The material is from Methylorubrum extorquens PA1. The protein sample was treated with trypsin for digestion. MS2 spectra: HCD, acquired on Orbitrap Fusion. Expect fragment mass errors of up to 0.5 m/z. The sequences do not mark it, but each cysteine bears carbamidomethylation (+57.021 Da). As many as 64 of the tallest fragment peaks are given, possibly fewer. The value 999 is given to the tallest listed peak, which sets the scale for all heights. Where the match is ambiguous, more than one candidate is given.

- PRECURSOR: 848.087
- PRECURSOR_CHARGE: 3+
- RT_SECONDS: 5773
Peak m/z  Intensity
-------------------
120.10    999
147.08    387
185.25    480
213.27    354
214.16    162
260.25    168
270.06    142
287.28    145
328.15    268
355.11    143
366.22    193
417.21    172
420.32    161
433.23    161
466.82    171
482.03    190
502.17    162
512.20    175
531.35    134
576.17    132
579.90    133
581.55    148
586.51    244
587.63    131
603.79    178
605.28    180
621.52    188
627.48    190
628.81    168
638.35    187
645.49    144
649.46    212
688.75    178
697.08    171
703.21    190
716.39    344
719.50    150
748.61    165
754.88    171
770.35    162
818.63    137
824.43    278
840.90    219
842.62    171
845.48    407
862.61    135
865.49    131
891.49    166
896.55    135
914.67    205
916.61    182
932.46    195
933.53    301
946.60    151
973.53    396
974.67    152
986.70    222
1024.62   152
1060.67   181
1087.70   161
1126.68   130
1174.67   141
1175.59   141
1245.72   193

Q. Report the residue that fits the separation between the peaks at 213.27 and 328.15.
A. That is a gap of 114.88, so it matches aspartate (D) (residue mass 115.03).

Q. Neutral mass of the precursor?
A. 2541.239 Da = 3 × (m/z − 1.00728).

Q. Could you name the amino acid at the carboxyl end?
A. K (lysine).

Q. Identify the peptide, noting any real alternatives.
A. LVDATFADVAFFANSGAEANEAAIK [confident, 99%]

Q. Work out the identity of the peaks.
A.
F immonium: 120.10
a2: 185.25
y8: 845.48
y10: 973.53
y1: 147.08
b2: 213.27
y7: 716.39
b3: 328.15
b12^2: 649.46
b9: 932.46
y13: 1245.72
y6-18: 627.48
y9: 916.61
y11: 1060.67
y14^2: 697.08
y2: 260.25
y15^2: 770.35
y10+i: 974.67
y6: 645.49
y12: 1174.67
y5: 531.35

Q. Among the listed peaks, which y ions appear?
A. y1, y2, y5, y6, y7, y8, y9, y10, y11, y12, y13, y14 and y15.

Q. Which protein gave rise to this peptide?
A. Acetylornithine aminotransferase (argD, A0A2N9AL58), residues 81 to 105.

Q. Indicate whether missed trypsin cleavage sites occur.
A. Zero missed sites.